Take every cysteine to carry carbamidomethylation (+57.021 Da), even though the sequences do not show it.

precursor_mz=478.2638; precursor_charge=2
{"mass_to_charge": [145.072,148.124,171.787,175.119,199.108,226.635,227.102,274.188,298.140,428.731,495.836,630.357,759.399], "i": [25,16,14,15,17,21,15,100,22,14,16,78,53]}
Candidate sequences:
#1 VPEAVADVR (99%)
PTMs: none | Share of listed intensity explained: 77% | Bond coverage: 5 of 8 | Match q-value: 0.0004 | From protein: Adrenodoxin, mitochondrial (Fdx1, P46656) | Observed mass: 954.513 Da
Peak identities: 175.119 y(1), 199.108 int(PE-28), 227.102 int(PE), 274.188 y(2), 298.140 int(PEA), 428.731 y(8)^2, 630.357 y(6), 759.399 y(7)

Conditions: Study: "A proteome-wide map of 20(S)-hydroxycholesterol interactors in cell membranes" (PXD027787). Source species: Mus musculus. Experimental condition: strain: NIH3T3; material: cell lysate; extract: biotinylated 20(S)-hydroxycholesterol probe pulldown. For digestion, trypsin was used. Fragmentation technique: HCD.